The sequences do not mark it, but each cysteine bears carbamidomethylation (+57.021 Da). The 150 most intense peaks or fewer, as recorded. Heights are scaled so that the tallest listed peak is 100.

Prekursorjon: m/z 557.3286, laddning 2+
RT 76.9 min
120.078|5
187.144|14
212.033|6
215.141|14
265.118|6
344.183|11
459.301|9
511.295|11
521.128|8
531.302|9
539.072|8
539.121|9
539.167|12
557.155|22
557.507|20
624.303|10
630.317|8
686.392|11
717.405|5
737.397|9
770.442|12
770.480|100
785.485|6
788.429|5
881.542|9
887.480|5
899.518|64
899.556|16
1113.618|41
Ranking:
1. TLEPLTQALK (low)
Ions assigned: 187.144 [a2], 215.141 [b2], 344.183 [b3], 459.301 [y4], 770.480 [y7], 899.518 [y8]

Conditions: The material is from Fasciola hepatica. The sample: material: extracellular vesicles from excretory-secretory products; time: adult stage, 5 h culture; extract: gravity flow dialysis isolation. The digestion used trypsin.